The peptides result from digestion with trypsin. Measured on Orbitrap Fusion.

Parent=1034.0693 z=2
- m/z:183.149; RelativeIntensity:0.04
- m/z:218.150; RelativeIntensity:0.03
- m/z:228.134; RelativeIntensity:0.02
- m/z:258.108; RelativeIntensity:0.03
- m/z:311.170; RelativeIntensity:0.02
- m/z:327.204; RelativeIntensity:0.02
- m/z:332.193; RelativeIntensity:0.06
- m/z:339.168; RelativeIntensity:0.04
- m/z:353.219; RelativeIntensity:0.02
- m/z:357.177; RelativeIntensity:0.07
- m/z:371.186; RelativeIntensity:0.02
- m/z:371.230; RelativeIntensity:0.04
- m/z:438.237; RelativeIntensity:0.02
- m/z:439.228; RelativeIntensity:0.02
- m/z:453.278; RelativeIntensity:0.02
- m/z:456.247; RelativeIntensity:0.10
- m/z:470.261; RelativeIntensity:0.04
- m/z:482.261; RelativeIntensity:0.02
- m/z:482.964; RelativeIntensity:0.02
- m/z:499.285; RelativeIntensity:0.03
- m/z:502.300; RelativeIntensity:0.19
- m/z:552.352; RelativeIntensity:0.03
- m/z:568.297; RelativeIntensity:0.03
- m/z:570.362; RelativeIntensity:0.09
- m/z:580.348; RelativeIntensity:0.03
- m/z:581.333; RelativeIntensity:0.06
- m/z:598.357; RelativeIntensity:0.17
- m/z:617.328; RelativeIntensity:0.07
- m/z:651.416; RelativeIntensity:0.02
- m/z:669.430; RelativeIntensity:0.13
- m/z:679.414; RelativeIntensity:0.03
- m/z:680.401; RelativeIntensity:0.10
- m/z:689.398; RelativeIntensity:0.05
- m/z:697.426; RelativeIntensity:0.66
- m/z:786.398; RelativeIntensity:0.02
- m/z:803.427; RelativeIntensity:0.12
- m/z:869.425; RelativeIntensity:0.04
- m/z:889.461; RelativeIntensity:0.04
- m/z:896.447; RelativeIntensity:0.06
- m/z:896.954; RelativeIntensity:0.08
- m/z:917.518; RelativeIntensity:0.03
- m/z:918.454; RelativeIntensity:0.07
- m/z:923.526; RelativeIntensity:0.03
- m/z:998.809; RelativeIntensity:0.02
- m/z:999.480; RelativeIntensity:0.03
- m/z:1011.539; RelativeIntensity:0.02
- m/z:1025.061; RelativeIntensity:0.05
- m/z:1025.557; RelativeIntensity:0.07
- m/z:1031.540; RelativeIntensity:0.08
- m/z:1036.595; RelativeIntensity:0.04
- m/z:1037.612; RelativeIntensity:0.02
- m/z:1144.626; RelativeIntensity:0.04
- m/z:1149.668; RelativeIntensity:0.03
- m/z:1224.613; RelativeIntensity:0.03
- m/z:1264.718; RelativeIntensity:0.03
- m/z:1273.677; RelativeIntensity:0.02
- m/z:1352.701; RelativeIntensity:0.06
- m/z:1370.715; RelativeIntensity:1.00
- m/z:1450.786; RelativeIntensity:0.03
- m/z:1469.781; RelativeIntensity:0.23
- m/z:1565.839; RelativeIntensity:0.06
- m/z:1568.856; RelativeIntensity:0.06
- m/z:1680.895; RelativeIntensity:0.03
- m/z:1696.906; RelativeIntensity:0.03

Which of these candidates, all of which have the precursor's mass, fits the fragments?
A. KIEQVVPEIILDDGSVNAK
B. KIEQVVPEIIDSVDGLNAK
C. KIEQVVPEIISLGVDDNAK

Option B: KIEQVVPEIIDSVDGLNAK.

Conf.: very high
Interpreted peaks:
218.150 y2
332.193 y3
502.300 y5
617.328 y6
803.427 y8
918.454 y9
1031.540 y10
1144.626 y11
1273.677 y12
1370.715 y13
1469.781 y14
1568.856 y15
1696.906 y16
371.230 b3
499.285 b4
598.357 b5
697.426 b6
923.526 b8
1036.595 b9
1264.718 b11
1565.839 b14
786.398 y8-NH3
1352.701 y13-H2O
353.219 b3-H2O
482.261 b4-NH3
580.348 b5-H2O
581.333 b5-NH3
679.414 b6-H2O
680.401 b6-NH3
570.362 a5
669.430 a6
1025.061 p-H2O++
1025.557 p-NH3++
228.134 int(QV)
258.108 int(EQ)
327.204 int(QVV)
339.168 int(EQV-H2O)
357.177 int(EQV)
456.247 int(EQVV)
470.261 int(IEQV)
568.297 int(PEIID)